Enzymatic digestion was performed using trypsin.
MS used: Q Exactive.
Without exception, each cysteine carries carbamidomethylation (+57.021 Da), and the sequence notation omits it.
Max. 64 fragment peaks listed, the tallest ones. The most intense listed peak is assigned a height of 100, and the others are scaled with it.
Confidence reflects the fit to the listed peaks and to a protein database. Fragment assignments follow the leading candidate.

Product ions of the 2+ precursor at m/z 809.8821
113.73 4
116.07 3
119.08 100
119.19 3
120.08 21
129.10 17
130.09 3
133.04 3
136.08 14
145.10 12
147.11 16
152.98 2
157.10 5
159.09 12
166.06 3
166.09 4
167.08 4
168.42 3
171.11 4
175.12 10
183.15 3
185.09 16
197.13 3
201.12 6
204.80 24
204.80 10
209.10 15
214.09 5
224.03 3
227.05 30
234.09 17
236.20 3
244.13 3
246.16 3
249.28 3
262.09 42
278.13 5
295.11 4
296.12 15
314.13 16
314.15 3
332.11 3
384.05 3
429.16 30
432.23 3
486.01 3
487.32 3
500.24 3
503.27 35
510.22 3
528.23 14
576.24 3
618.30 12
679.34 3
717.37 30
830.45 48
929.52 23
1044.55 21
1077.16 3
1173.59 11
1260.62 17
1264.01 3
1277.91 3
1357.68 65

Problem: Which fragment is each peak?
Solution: Imm-C(cam) (133.04) | internal PS-CO (157.10) | Imm-W (159.09) | internal PS-H2O (167.08) | y1 (175.12) | internal PS (185.09) | a2 (234.09) | y2 (246.16) | b2 (262.09) | internal PSE-H2O (296.12) | internal PSE (314.13) | internal SED (332.11) | internal PSED (429.16) | y3 (432.23) | y4 (503.27) | internal PSEDV (528.23) | y5 (618.30) | y12++ (679.34) | y6 (717.37) | y7 (830.45) | y8 (929.52) | y9 (1044.55) | y10 (1173.59) | y11 (1260.62) | y12 (1357.68)

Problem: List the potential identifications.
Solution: TCPSEDVIVDAWAR
Assignment confidence: confident, 99%

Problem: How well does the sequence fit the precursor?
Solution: Theoretical m/z = 809.8801, thus error = +2.4 ppm.

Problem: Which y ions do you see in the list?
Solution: y1, y2, y3, y4, y5, y6, y7, y8, y9, y10, y11 and y12.